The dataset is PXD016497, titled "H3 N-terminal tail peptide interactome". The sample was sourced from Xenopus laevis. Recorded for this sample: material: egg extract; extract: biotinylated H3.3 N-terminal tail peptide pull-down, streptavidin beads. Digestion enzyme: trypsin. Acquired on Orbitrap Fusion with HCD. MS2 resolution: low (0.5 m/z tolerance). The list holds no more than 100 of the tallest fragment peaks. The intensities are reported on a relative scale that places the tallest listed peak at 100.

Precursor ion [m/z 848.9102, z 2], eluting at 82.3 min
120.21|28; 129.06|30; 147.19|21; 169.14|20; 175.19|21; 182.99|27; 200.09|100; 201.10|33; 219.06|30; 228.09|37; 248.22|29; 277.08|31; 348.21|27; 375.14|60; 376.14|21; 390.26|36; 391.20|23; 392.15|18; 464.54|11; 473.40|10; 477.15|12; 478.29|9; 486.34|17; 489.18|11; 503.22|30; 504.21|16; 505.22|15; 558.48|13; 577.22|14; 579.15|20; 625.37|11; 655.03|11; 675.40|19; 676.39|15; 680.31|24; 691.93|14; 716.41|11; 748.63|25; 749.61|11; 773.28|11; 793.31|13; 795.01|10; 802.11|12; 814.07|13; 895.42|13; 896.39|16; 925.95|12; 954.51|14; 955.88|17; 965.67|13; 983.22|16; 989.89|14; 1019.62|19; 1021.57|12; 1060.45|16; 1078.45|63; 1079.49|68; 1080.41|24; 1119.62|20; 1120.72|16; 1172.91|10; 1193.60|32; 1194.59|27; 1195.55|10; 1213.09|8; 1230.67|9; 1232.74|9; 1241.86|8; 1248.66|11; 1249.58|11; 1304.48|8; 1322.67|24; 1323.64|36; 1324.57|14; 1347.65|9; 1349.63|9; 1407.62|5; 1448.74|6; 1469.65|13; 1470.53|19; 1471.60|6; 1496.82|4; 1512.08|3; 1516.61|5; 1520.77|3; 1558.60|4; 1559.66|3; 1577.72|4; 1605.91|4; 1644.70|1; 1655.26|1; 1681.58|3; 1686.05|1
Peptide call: NLFEDPSTLTSICEK
Estimated probability: 0.99
Modifications: none
Error: +1.9 ppm
Share of listed intensity explained: 34%
Bond coverage: 9 of 14
Order not shown by the fragments: N1-L2, S7-T8, S11-E14
Peak assignments:
imm F: 120.21
y1-18: 129.06
y1: 147.19
a2: 200.09
b2: 228.09
b3: 375.14
b3 13C: 376.14
b4-18: 486.34
y5: 579.15
y6: 680.31
b6: 716.41
y7: 793.31
y10-18: 1060.45
y10: 1078.45
y11: 1193.60
y11 13C: 1194.59
y12-18: 1304.48
y12: 1322.67
y13: 1469.65